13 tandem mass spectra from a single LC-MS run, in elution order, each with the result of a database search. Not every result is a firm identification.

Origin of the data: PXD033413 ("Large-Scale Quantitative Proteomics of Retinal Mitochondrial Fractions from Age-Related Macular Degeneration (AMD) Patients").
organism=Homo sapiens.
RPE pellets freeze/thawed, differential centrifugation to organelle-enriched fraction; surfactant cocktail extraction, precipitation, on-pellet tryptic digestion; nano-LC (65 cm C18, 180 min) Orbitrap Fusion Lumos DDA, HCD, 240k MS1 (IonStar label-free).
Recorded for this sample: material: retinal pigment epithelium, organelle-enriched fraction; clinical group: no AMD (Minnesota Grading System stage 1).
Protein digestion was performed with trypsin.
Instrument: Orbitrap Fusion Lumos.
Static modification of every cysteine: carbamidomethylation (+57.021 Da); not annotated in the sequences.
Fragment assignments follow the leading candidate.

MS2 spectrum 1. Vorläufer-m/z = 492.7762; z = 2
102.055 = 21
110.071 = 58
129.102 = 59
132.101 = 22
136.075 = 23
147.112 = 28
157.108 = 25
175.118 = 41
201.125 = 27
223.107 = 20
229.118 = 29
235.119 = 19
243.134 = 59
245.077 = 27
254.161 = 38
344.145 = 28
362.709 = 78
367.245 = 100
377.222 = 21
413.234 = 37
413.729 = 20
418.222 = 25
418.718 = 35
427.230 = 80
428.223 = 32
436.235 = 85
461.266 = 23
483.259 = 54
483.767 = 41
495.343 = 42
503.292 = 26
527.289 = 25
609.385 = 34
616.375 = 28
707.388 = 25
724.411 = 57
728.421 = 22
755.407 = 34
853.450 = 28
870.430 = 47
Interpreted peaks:
mz,ion
132.101,y1 +L
254.161,b2 +RP
367.245,b3 +L
495.343,b4 +K
609.385,b5 +N
724.411,b6 +D
362.709,b6^2+
853.450,b7 +E
427.230,b7^2+
243.134,y2-18
707.388,b6-17
418.222,b7-18^2+
418.718,b7-17^2+
483.767,prec-18^2+
245.077,internal DE
102.055,E immonium
Proposed sequence: RPLKNDEL
Estimated probability: 0.99
Theoretical neutral mass: 983.5400 Da | Bond coverage: 6 of 7 | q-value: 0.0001

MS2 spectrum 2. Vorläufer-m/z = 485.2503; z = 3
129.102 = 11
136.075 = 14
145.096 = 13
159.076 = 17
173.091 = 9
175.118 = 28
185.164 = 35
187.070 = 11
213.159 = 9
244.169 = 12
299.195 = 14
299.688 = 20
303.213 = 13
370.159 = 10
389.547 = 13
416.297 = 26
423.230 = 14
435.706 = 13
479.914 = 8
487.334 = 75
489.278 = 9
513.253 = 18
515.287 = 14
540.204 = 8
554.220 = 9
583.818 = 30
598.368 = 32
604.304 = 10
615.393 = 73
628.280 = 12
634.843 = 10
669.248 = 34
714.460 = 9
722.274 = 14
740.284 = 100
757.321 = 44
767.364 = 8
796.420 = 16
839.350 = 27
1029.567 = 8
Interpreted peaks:
mz,ion
175.118,y1 +R
303.213,y2 +K
416.297,y3 +L
487.334,y4 +A
244.169,y4^2+
615.393,y5 +Q
714.460,y6 +V
1029.567,y9 +DEA
515.287,y9^2+
583.818,y10^2+ +H
389.547,y10^3+
423.230,y11^3+ +T
187.070,b2 +DA
540.204,b5 +THD
669.248,b6 +E
740.284,b7 +A
839.350,b8 +V
598.368,y5-17
299.688,y5-17^2+
722.274,b7-18
159.076,a2
145.096,internal AT-28
173.091,internal AT
Proposed sequence: DATHDEAVQALKR
Estimated probability: 0.99
Theoretical neutral mass: 1452.7321 Da | Bond coverage: 11 of 12 | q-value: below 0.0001

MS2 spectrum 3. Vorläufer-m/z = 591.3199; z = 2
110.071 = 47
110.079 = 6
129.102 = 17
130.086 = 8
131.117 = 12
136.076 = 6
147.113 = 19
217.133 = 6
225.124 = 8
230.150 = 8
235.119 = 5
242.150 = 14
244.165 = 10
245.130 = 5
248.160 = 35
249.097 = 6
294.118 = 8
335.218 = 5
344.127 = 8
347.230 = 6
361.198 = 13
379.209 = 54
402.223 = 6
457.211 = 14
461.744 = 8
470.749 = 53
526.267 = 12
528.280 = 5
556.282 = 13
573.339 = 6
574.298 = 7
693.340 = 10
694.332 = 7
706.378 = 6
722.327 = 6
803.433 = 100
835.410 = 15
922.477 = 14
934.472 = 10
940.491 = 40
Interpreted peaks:
mz,ion
147.113,y1 +K
248.160,y2 +T
347.230,y3 +V
706.378,y6 +DML
803.433,y7 +P
402.223,y7^2+
940.491,y8 +H
470.749,y8^2+
242.150,b2 +LQ
379.209,b3 +H
722.327,b6 +PDM
835.410,b7 +L
934.472,b8 +V
129.102,y1-18
130.086,y1-17
230.150,y2-18
573.339,y5-18
922.477,y8-18
461.744,y8-18^2+
526.267,y9-17^2+
225.124,b2-17
361.198,b3-18
694.332,a6
235.119,internal HP
245.130,internal ML
344.127,internal PDM
457.211,internal PDML
556.282,internal PDMLV
110.071,H immonium
Proposed sequence: LQHPDMLVTK
Estimated probability: 0.99
Theoretical neutral mass: 1180.6274 Da | Bond coverage: 7 of 9 | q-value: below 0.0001

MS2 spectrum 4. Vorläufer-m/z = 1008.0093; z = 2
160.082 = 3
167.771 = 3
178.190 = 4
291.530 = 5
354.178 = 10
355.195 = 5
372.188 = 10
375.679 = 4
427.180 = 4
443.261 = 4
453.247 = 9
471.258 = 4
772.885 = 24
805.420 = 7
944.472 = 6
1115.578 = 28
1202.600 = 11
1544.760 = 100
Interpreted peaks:
mz,ion
805.420,y9
1115.578,y13
1202.600,y14 +S
1544.760,y18
772.885,y18^2+
372.188,b5
471.258,b6 +V
944.472,y11-17
354.178,b5-18
453.247,b6-18
443.261,a6
355.195,internal AVPS
Proposed sequence: GSVGAVPSGTSPGGVATTAAAGSR
Estimated probability: 0.60

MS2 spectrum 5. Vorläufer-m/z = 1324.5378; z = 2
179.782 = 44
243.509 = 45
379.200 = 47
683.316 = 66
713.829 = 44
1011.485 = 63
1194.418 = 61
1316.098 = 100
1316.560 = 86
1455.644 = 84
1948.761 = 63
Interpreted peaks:
mz,ion
683.316,y5
1011.485,y8 +SQI
1194.418,b10
1948.761,b17-17
Proposed sequence: TCGDIDECKDPDACSQICVNYK
Estimated probability: 0.60

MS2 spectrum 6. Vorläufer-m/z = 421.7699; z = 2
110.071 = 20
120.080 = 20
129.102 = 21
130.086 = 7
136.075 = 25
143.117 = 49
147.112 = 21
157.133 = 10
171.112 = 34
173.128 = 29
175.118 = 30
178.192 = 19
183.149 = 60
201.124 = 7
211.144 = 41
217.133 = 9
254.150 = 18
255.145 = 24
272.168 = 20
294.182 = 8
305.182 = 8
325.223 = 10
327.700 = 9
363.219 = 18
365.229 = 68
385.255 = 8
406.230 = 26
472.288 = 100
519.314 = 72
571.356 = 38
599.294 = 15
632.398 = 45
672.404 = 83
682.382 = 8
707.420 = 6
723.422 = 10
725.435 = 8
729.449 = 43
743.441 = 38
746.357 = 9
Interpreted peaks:
mz,ion
147.112,y1 +K
305.182,y3 +SA
406.230,y4 +T
519.314,y5 +I
632.398,y6 +I
729.449,y7 +P
365.229,y7^2+
211.144,b2 +IP
129.102,y1-18
130.086,y1-17
201.124,y2-17
183.149,a2
Proposed sequence: IPIITSAK
Estimated probability: 0.99
Theoretical neutral mass: 841.5273 Da | Bond coverage: 6 of 7 | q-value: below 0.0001
Probable co-eluting peptide: VATVSLPR/2 at m/z 421.76, with b2 171.112, y1 175.118, y3 385.255, y4 472.288, y5 571.356, y6 672.404, y7 743.441

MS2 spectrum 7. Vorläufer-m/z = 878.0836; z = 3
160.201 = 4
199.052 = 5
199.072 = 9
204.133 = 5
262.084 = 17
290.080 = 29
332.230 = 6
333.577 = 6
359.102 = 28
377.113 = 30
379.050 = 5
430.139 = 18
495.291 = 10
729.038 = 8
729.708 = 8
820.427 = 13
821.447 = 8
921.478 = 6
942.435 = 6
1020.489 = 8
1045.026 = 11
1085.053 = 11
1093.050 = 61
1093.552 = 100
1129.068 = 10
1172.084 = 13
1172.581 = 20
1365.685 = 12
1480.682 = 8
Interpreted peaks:
mz,ion
204.133,y2 +GK
332.230,y3 +K
495.291,y4 +Y
820.427,y7 +NPN
1093.050,y19^2+
1172.084,y21^2+ +SA
290.080,b2 +CE
377.113,b3 +S
359.102,b3-18
430.139,b4-18
262.084,a2
1093.552,y19^2+ 13C
1172.581,y21^2+ 13C
Proposed sequence: CESAPGCGVWQRPVIDNPNYKGK
Estimated probability: 0.90
Theoretical neutral mass: 2631.2322 Da | Bond coverage: 7 of 22 | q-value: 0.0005

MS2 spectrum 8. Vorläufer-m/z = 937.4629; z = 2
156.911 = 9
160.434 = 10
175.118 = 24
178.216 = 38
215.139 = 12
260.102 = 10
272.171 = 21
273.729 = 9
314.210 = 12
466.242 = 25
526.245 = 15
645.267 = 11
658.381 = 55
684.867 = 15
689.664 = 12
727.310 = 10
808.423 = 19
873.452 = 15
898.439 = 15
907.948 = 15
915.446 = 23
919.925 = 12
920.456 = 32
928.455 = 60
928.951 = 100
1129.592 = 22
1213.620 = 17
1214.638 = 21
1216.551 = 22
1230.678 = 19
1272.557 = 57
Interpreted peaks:
mz,ion
175.118,y1 +R
272.171,y2 +P
658.381,y5 +VMR
1129.592,y10
1230.678,y11 +T
808.423,y14^2+ +FTH
1216.551,b11
898.439,y8-17
1213.620,y11-17
727.310,b6-18
928.455,prec-18^2+
928.951,prec-17^2+
215.139,internal TL
Proposed sequence: EEFTHTTLAADVMRPR
Estimated probability: 0.90
Theoretical neutral mass: 1872.9152 Da | Bond coverage: 6 of 15 | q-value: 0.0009

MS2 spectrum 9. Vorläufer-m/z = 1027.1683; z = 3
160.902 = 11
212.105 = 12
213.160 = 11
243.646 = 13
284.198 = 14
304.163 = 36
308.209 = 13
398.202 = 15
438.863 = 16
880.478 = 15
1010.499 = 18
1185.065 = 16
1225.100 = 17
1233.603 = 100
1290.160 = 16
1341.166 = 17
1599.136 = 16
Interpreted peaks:
mz,ion
1185.065,y21^2+
1233.603,y22^2+ +P
1290.160,y23^2+ +L
1225.100,b23^2+
212.105,internal PN
Proposed sequence: TPNSTLPPAGRPSEEPEPDYEAIQTLNR
Estimated probability: 0.60

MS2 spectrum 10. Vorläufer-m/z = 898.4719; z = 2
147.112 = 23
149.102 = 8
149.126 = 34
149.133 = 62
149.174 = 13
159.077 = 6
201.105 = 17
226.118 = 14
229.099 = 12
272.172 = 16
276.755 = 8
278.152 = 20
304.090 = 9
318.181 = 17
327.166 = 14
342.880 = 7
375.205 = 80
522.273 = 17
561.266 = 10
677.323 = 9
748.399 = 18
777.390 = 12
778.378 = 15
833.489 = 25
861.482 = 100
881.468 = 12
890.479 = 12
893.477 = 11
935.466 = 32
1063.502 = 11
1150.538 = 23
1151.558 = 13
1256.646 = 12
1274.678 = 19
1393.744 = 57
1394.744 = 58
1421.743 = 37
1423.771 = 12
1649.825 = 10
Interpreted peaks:
mz,ion
147.112,y1 +K
278.152,y2 +M
375.205,y3 +P
522.273,y4 +F
935.466,y8
748.399,b6
861.482,b7 +L
1274.678,b11
1421.743,b12 +F
1649.825,b14 +PM
1256.646,b11-18
833.489,a7
1393.744,a12
201.105,internal PM-28
226.118,internal PQ
229.099,internal PM
327.166,internal PQT
561.266,internal PQTSF
1394.744,a12 13C
Proposed sequence: YRDTVLLPQTSFPMK
Estimated probability: 0.90
Theoretical neutral mass: 1794.9338 Da | Bond coverage: 6 of 14 | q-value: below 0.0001

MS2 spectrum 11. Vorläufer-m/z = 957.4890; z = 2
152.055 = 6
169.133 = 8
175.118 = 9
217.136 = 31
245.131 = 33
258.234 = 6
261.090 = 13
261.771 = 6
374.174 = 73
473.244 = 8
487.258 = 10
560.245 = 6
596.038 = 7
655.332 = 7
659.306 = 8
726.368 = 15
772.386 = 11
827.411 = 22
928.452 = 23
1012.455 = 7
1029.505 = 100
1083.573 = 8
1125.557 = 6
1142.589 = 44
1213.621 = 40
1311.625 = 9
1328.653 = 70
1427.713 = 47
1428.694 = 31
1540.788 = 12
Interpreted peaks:
mz,ion
175.118,y1 +R
655.332,y5
726.368,y6 +A
827.411,y7 +T
928.452,y8 +T
1029.505,y9 +T
1142.589,y10 +I
1213.621,y11 +A
1328.653,y12 +D
1427.713,y13 +V
1540.788,y14 +I
245.131,b2 +IM
374.174,b3 +E
487.258,b4 +I
772.386,b7 +VDA
1125.557,y10-17
1311.625,y12-17
217.136,a2
261.090,internal ME
473.244,internal MEIV
Proposed sequence: IMEIVDAITTTAQSHQR
Estimated probability: 0.95
Theoretical neutral mass: 1912.9677 Da | Bond coverage: 12 of 16 | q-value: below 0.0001

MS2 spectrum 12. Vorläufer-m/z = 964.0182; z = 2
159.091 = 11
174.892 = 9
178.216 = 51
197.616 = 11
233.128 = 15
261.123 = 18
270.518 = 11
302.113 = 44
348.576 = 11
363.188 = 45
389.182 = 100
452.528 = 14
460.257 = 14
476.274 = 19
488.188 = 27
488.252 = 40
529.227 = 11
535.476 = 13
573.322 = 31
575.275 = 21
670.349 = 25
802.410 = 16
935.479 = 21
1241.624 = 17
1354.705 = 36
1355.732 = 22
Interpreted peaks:
mz,ion
363.188,y3 +SEK
476.274,y4 +L
573.322,y5 +P
529.227,b4
1241.624,b11
1354.705,b12 +L
Proposed sequence: CRPDQLTGLSLLPLSEK
Estimated probability: 0.90
Theoretical neutral mass: 1926.0244 Da | Bond coverage: 5 of 16 | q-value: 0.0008

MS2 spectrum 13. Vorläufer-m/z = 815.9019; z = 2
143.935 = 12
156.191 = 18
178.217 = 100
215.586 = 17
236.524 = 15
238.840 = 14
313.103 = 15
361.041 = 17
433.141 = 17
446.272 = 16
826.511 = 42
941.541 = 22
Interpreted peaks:
mz,ion
446.272,y4
826.511,y8
941.541,y9 +D
Proposed sequence: AGSCWQDPLAVALSR
Estimated probability: 0.60